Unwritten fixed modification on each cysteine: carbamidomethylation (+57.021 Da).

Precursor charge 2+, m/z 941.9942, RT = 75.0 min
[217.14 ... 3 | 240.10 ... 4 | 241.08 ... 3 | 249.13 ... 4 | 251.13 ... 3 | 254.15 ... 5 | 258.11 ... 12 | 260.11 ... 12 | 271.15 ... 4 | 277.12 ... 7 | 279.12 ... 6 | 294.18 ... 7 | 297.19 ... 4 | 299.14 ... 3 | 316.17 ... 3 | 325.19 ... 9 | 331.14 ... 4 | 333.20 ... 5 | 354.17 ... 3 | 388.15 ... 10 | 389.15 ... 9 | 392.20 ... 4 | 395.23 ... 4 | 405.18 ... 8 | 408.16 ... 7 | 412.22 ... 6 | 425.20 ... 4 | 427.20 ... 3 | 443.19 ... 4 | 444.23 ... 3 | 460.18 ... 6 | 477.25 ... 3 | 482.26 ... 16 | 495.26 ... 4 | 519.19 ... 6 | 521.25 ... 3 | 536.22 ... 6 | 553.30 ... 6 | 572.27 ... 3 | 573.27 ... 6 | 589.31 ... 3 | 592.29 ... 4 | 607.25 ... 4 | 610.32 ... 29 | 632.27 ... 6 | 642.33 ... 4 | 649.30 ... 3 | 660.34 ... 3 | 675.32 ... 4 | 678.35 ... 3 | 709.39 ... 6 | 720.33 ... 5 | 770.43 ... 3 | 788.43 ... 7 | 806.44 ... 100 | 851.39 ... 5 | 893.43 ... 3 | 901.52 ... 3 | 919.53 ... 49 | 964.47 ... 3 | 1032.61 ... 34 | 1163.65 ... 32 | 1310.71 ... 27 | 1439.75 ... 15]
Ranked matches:
1. LAMQEFMILPVGASTFK [0.99]
Mods: none; Molecular formula: C87H139N19O23S2; Theoretical neutral mass: 1881.9733 Da; Precursor error: +0.3 ppm; Explained intensity: 83%; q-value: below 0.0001; Order not fixed by the main ion series: L1-M3, F16-K17
Labelled peaks:
| m/z | ion |
|---|---|
| 294.18 | y2 |
| 395.23 | y3 |
| 482.26 | y4 |
| 553.30 | y5 |
| 610.32 | y6 |
| 709.39 | y7 |
| 806.44 | y8 |
| 919.53 | y9 |
| 1032.61 | y10 |
| 1163.65 | y11 |
| 1310.71 | y12 |
| 1439.75 | y13 |
| 316.17 | b3 |
| 444.23 | b4 |
| 573.27 | b5 |
| 720.33 | b6 |
| 851.39 | b7 |
| 964.47 | b8 |
| 788.43 | y8-H2O |
| 901.52 | y9-H2O |
| 427.20 | b4-NH3 |
| 240.10 | int QE-H2O |
| 249.13 | int TF |
| 254.15 | int PVG |
| 258.11 | int QE |
| 260.11 | int MQ |
| 277.12 | int EF |
| 279.12 | int FM |
| 325.19 | int PVGA |
| 331.14 | int AMQ |
| 389.15 | int MQE |
| 392.20 | int FMI |
| 405.18 | int QEF |
| 408.16 | int EFM |
| 412.22 | int PVGAS |
| 460.18 | int AMQE |
| 521.25 | int EFMI |
| 536.22 | int MQEF |

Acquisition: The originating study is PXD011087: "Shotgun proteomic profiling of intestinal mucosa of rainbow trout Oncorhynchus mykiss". Taxon: Oncorhynchus mykiss. Protease: trypsin. Mass spectrometer used: TripleTOF 5600.